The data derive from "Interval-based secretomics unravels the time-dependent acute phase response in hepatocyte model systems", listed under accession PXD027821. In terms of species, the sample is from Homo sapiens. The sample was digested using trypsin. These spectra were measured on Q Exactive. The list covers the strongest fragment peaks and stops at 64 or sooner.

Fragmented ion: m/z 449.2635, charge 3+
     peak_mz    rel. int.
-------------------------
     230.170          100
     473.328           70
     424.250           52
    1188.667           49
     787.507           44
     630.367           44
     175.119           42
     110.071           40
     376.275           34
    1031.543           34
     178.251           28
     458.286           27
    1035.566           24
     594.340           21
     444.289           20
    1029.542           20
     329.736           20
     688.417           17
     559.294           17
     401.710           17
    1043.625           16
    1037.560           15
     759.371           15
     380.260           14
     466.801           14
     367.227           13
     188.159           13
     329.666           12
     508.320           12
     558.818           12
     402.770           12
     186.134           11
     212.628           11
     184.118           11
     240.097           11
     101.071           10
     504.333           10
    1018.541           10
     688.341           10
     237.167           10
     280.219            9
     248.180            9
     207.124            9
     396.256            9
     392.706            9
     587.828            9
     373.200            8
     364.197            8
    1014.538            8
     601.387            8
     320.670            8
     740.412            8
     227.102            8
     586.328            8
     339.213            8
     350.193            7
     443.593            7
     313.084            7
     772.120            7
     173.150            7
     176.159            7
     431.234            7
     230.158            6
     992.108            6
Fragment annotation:
| m/z | ion |
|---|---|
| 110.071 | Imm-H |
| 184.118 | b1^2+ |
| 212.628 | b2^2+ |
| 230.170 | cleaved tag |
| 237.167 | y2^2+ |
| 364.197 | b5-H2O^2+ |
| 367.227 | b1 |
| 373.200 | b5^2+ |
| 376.275 | y1 |
| 392.706 | b6-H2O^2+ |
| 396.256 | a2 |
| 401.710 | b6^2+ |
| 424.250 | b2 |
| 473.328 | y2 |
| 601.387 | y4 |
| 688.417 | y5 |
Potential peptides: {"[TMT6plex]-HGPHSGAPK[TMT6plex]": "99%"}
Mods: a TMT 6/10/11-plex tag on the N-terminus and a TMT 6/10/11-plex tag on K9 | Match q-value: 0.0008 | Protein match: IQ motif and SEC7 domain-containing protein 1 (IQSEC1, Q6DN90) | Location: 420-428 | Measured neutral mass: 1344.769 Da